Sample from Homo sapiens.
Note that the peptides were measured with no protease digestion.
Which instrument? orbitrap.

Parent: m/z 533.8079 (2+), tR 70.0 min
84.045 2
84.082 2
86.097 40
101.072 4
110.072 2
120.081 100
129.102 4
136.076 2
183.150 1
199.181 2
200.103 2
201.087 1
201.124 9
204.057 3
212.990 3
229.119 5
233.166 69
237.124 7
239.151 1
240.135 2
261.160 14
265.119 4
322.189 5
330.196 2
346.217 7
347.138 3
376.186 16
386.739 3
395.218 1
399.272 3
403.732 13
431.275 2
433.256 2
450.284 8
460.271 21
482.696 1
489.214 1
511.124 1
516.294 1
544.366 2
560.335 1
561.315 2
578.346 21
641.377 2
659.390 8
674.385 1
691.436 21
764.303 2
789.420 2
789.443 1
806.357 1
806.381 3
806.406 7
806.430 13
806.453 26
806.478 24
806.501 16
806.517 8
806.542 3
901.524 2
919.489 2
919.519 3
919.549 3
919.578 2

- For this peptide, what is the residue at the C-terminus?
  That is phenylalanine (F).

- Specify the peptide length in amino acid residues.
  Residues: 8.

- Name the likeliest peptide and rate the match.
    FLDIQKRF 99%

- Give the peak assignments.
  imm Q-NH3 84.05
imm K-NH3 84.08
imm L/I 86.10
imm Q 101.07
imm F 120.08
int. LD-CO 201.12
int. LD 229.12
a2 233.17
b2 261.16
y2 322.19
y5^2 346.22
b3 376.19
y6-NH3^2 395.22
y6^2 403.73
y3-NH3 433.26
y3 450.28
y7^2 460.27
y4-H2O 560.34
y4-NH3 561.32
y4 578.35
y5 691.44
y6-NH3 789.42
y6 806.45
b7 901.52
y7 919.55